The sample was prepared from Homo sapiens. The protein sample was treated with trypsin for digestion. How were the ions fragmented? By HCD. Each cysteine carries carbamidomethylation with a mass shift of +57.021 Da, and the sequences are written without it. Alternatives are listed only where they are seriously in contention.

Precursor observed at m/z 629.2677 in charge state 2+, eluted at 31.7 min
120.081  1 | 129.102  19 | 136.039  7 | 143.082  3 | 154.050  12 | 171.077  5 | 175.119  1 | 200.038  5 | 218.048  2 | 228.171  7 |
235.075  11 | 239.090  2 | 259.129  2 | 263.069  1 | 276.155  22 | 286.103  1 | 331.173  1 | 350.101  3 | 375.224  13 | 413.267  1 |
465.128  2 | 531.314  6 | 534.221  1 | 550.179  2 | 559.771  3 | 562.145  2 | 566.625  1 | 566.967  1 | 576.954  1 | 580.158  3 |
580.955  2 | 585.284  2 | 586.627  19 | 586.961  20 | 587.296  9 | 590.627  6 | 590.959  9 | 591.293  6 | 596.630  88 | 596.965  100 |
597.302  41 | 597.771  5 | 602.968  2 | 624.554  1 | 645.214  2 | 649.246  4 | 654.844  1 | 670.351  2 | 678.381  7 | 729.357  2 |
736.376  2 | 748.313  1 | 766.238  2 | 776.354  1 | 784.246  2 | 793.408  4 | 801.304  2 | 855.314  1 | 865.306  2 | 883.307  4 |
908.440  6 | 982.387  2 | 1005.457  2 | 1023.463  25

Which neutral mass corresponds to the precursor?
1256.521 Da, from (m/z − 1.00728) × 2.

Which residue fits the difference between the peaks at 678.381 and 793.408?
The two peaks differ by 115.027; this matches aspartate (D), residue mass 115.027.

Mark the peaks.
1023.463 [y9]; 276.155 [y2]; 375.224 [y3]; 235.075 [b2]; 678.381 [y6]; 531.314 [y5]; 908.440 [y8]; 171.077 [b2-64]; 883.307 [b8]; 793.408 [y7]; 350.101 [b3]; 580.158 [b5]; 465.128 [b4]; 865.306 [b8-18]; 562.145 [b5-18]; 766.238 [b7-18]; 1005.457 [y9-18]; 982.387 [b9]; 784.246 [b7]; 259.129 [y2-17]; 286.103 [b3-64]; 120.081 [immonium F]; 855.314 [a8]

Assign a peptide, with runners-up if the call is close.
SM(+15.99)DDDFGVVKE
Est. probability: 99%
Other possibilities: -

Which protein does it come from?
Segment polarity protein dishevelled homolog DVL-3 (DVL3, Q92997), residues 48 to 58.

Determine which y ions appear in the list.
y2, y3, y5, y6, y7, y8 and y9.